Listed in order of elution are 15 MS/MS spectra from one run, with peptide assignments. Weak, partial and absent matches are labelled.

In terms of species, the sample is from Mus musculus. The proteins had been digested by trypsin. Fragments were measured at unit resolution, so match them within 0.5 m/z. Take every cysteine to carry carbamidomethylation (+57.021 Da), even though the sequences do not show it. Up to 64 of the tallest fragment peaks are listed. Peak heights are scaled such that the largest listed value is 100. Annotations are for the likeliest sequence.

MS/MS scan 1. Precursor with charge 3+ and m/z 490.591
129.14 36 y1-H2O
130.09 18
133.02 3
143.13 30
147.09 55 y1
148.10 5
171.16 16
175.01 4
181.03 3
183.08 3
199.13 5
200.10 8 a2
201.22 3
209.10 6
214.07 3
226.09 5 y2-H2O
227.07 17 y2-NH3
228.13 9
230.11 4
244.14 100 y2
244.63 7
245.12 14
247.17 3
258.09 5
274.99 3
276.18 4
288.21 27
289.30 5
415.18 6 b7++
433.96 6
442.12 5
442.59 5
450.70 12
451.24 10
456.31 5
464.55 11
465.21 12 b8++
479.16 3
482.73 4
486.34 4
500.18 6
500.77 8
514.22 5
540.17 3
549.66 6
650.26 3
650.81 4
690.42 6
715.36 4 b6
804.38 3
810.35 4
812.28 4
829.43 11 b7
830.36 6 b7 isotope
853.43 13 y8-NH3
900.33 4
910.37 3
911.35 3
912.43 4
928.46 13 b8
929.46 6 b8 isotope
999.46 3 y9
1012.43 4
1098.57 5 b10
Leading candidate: KVKDEN(deam)NVVAQPQ
Chance of being right: 80%
Could also be: KVKDENN(deam)VVAQPQ 15%
Positional isomers that this scan does not fully resolve.
Protein: Zinc-alpha-2-glycoprotein (Azgp1, Q64726)

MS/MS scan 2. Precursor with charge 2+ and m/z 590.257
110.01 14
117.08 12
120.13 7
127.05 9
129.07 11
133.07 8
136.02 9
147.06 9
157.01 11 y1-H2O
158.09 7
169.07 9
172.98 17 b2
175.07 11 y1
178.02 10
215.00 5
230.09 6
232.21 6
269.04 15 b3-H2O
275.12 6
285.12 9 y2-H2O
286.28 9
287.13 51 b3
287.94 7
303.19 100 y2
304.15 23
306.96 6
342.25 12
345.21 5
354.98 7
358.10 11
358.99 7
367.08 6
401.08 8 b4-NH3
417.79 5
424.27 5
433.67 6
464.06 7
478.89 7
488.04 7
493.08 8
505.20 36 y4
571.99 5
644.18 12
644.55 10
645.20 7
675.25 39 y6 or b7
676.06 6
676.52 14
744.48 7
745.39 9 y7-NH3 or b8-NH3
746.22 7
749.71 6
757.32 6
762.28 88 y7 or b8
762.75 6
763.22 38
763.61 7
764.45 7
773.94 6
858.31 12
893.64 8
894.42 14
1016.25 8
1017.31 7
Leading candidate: N(deam)GNMSGISDQR
Chance of being right: 98%
Protein: Heparin cofactor 2 (Serpind1, P49182)

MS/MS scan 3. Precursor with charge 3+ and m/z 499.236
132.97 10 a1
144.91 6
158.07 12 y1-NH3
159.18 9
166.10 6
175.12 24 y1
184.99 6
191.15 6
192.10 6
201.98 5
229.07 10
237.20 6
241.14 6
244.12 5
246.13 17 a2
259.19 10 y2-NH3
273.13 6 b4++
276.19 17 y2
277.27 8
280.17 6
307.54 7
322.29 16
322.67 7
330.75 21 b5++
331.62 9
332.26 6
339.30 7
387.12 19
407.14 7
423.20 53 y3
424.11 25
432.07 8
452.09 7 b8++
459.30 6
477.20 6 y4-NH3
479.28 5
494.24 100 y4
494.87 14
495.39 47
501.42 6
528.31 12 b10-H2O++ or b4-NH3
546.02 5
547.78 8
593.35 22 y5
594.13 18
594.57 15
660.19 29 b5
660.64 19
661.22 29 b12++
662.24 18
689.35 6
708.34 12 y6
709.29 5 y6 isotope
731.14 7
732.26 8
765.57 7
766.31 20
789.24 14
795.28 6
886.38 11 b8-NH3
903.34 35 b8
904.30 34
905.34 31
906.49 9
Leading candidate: CLRDN(deam)AGDVAFTR
Chance of being right: 90%
Protein: Lactotransferrin (Ltf, P08071)

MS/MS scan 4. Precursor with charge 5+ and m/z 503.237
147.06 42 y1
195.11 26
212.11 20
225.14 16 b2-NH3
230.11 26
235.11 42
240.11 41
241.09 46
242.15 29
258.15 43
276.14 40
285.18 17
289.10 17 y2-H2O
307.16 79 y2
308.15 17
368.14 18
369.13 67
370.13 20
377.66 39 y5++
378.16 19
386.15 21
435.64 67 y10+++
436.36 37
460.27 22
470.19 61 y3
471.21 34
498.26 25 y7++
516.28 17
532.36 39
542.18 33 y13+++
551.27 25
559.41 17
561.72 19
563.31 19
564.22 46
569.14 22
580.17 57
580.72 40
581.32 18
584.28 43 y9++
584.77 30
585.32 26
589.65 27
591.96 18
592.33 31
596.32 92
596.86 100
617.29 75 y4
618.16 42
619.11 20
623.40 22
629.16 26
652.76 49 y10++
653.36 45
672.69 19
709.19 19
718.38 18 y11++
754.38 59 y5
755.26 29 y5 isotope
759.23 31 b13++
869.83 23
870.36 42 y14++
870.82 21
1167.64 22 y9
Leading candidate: IQEQFKN(deam)GMMHGDKIHFYCK
Chance of being right: 90%

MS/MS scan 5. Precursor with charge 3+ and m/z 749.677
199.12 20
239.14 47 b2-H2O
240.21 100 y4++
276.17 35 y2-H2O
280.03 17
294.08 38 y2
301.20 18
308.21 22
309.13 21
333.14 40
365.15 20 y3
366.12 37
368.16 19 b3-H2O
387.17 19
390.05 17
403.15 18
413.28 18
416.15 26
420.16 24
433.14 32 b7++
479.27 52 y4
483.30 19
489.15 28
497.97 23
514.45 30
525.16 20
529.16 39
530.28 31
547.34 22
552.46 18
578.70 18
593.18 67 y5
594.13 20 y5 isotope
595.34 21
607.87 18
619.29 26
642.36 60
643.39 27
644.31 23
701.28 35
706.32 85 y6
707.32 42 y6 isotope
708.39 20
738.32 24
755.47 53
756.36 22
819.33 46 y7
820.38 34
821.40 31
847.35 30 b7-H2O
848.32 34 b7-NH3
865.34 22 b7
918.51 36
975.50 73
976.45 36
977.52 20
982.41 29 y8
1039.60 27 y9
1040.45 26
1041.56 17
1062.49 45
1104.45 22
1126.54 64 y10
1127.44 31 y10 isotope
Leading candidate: QKEN(deam)GCFQQSGYLLNNAM(ox)K
Chance of being right: 98%
Protein: Pregnancy zone protein (Pzp, Q61838)

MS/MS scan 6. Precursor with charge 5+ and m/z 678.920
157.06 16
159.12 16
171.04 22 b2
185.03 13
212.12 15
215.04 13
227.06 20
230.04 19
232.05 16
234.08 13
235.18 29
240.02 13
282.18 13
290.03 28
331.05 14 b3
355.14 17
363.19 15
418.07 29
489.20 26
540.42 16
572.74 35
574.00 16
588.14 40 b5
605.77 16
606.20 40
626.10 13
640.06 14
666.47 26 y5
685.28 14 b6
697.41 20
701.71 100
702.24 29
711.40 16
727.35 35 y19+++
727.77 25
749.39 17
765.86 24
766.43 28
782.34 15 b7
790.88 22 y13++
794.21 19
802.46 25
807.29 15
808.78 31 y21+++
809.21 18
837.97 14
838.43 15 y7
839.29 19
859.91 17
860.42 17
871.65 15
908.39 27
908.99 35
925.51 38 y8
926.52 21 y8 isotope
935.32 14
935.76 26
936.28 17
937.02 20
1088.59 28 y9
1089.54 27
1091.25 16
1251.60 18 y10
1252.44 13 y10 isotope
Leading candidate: VACEQPPSVEN(deam)GVAHPHSEIYYSGDKVTYR
Chance of being right: 90%
Protein: Coagulation factor XIII B chain (F13b, Q07968)

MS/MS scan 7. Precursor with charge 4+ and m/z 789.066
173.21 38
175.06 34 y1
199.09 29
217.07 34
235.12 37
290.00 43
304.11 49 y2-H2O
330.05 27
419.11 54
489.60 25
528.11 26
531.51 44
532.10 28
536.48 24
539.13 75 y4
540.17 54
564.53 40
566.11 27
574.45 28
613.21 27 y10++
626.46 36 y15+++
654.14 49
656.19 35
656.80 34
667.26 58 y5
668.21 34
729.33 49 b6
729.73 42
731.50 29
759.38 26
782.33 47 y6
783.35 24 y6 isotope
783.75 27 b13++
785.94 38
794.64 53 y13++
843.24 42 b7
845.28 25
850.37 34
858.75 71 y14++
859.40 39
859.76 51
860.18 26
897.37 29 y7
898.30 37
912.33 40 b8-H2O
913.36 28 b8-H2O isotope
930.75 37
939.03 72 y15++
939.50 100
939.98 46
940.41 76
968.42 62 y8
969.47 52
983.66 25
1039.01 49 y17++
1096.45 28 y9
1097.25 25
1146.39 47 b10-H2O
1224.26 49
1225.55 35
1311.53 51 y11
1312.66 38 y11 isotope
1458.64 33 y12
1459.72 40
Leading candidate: STCHN(deam)QNSM(ox)SICEEFSQQADDKGCFR
Chance of being right: 45%
Could also be: STCHNQ(deam)NSM(ox)SICEEFSQQADDKGCFR 25%; STCHNQN(deam)SM(ox)SICEEFSQQADDKGCFR 25%
Positional isomers that this scan does not fully resolve.
Protein: Pregnancy zone protein (Pzp, Q61838)

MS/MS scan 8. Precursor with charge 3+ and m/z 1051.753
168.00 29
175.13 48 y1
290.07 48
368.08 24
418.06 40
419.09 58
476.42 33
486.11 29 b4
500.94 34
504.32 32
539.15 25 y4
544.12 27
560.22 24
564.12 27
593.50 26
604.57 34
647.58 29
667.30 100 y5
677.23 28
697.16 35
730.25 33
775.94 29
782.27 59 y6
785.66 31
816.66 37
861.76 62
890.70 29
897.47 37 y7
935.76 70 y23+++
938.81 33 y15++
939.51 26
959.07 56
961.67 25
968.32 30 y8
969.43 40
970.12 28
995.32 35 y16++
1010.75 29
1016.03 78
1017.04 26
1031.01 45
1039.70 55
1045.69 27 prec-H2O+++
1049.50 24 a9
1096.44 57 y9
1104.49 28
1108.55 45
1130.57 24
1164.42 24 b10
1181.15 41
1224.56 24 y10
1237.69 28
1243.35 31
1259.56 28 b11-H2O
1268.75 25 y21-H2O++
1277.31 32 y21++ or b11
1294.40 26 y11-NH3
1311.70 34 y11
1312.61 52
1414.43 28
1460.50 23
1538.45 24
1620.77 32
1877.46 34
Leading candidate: STCHNQN(deam)SM(ox)SICEEFSQQADDKGCFR
Chance of being right: 40%
Could also be: STCHN(deam)QNSM(ox)SICEEFSQQADDKGCFR 35%; STCHNQ(deam)NSM(ox)SICEEFSQQADDKGCFR 15%
Positional isomers that this scan does not fully resolve.
Protein: Pregnancy zone protein (Pzp, Q61838)

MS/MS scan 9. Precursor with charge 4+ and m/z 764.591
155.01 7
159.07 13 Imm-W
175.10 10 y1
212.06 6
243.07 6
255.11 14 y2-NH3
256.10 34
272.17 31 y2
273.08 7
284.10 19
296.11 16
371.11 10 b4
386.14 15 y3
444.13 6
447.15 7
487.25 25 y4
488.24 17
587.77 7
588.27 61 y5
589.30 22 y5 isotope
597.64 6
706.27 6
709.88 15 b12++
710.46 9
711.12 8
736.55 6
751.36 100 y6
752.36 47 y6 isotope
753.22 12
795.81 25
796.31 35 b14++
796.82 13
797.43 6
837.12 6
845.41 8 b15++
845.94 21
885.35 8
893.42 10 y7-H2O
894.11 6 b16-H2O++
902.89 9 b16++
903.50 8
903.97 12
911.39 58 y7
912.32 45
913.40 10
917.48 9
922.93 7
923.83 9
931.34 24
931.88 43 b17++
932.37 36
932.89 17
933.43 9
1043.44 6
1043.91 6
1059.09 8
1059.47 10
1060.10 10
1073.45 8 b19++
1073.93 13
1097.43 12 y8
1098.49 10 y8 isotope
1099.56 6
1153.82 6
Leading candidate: AGLEKNYCRNPDGDVN(deam)GPWCYTTNPR
Chance of being right: 65%
Could also be: AGLEKN(deam)YCRNPDGDVNGPWCYTTNPR 10%; AGLEKNYCRN(deam)PDGDVNGPWCYTTNPR 10%
Positional isomers that this scan does not fully resolve.
Protein: Plasminogen (Plg, P20918)

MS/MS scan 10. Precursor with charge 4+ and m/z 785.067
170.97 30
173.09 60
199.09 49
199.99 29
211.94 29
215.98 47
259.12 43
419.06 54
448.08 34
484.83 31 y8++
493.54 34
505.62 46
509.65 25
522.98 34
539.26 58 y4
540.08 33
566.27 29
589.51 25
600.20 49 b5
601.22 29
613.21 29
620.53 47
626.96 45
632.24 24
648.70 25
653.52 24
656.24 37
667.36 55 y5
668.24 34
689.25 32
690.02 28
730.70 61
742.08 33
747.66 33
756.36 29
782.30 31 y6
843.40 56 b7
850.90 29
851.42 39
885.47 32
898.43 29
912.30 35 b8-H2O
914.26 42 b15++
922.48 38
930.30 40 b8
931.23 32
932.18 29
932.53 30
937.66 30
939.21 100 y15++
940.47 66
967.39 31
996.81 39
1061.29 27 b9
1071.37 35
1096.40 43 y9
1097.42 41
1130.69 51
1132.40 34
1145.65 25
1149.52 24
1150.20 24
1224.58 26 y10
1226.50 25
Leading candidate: STCHNQN(deam)SMSICEEFSQQADDKGCFR
Chance of being right: 45%
Could also be: STCHN(deam)QNSMSICEEFSQQADDKGCFR 35%; STCHNQ(deam)NSMSICEEFSQQADDKGCFR 10%
Positional isomers that this scan does not fully resolve.
Protein: Pregnancy zone protein (Pzp, Q61838)

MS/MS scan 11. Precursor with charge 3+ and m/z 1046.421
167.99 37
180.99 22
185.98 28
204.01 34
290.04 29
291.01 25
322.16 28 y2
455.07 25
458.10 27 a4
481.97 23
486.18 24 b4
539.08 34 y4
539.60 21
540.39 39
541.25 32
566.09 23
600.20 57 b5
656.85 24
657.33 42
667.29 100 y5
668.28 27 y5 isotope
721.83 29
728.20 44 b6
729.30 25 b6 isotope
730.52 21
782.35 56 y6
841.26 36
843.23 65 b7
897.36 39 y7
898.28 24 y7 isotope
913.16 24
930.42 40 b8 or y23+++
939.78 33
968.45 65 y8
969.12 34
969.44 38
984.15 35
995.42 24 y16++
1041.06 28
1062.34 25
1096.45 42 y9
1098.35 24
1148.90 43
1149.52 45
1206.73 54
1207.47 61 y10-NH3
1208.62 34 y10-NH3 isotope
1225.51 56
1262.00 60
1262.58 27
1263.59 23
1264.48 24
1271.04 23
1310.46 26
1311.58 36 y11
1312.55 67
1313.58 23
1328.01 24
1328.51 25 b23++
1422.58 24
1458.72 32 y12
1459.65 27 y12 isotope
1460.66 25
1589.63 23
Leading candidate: STCHNQN(deam)SMSICEEFSQQADDKGCFR
Chance of being right: 50%
Could also be: STCHNQNSMSICEEFSQ(deam)QADDKGCFR 25%; STCHNQ(deam)NSMSICEEFSQQADDKGCFR 20%
Positional isomers that this scan does not fully resolve.
Protein: Pregnancy zone protein (Pzp, Q61838)

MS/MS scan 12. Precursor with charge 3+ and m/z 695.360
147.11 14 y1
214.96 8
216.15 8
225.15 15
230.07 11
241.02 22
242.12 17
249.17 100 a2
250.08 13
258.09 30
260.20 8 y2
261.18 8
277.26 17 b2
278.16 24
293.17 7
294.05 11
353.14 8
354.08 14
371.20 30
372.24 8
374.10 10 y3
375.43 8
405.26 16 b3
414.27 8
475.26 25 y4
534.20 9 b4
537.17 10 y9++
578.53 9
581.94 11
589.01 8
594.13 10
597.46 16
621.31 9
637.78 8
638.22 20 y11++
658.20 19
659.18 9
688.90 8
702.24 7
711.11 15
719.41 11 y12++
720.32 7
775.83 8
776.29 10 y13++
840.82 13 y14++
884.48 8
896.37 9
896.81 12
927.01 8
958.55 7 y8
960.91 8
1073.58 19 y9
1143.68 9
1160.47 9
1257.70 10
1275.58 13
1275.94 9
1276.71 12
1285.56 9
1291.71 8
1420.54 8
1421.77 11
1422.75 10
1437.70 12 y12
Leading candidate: YLQEIYNSN(deam)NQKITNLK
Chance of being right: 80%
Could also be: YLQEIYNSNN(deam)QKITNLK 10%; YLQEIYNSNNQ(deam)KITNLK 5%
Positional isomers that this scan does not fully resolve.
Protein: Fibrinogen gamma chain (Fgg, Q8VCM7)

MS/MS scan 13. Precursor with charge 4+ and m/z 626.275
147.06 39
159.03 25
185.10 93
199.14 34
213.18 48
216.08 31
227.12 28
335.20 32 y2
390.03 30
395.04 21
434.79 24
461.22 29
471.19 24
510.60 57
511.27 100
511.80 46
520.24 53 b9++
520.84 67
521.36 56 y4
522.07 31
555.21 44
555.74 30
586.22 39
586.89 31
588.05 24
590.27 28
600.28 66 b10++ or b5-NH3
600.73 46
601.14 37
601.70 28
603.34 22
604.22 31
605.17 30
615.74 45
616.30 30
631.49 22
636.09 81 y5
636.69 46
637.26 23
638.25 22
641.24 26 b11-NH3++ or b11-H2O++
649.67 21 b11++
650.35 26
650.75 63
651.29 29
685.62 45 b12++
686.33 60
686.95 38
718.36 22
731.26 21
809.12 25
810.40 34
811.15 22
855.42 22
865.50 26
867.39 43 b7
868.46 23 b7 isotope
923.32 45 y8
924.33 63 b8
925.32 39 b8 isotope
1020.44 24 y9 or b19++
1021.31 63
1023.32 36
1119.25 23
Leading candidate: ERFPSLHGDCVALPN(deam)GDDGECR
Chance of being right: 85%
Protein: Kininogen-1 (Kng1, O08677)

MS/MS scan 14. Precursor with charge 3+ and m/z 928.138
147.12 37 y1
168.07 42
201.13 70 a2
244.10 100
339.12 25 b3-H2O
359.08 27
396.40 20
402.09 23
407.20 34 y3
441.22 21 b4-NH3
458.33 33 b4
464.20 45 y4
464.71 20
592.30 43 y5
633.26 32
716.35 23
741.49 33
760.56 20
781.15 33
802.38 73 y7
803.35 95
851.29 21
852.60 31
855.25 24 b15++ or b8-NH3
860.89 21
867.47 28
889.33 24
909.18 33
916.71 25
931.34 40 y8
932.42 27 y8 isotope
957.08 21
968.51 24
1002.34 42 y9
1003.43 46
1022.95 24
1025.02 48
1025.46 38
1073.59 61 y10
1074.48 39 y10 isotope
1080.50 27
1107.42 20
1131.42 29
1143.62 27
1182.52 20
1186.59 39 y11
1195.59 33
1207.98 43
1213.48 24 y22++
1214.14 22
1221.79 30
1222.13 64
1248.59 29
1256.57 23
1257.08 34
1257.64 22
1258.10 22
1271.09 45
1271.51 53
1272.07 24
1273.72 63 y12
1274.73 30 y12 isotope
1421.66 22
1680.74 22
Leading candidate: DIKTEN(deam)GLKQM(ox)SFSLAAEPIQGPYK
Chance of being right: 60%
Could also be: DIKTENGLKQ(deam)M(ox)SFSLAAEPIQGPYK 10%
Positional isomers that this scan does not fully resolve.

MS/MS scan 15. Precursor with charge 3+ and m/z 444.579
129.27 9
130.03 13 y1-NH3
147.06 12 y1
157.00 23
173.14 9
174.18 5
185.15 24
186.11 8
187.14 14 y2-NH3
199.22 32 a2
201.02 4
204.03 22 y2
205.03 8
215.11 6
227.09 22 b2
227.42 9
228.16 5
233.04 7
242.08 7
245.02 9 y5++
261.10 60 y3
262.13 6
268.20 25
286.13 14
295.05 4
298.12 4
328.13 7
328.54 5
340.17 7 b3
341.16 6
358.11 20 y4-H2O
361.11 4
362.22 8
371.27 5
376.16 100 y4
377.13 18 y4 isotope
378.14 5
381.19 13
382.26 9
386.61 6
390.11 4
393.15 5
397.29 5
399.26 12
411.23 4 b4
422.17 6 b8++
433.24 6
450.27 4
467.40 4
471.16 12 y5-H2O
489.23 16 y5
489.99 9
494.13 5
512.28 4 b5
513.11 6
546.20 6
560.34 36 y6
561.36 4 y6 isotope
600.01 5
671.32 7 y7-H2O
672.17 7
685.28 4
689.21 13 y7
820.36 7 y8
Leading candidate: LLLATMEALN(deam)GGK
Chance of being right: 98%
Protein: Aldehyde dehydrogenase 1A1 (Aldh1a1, P24549)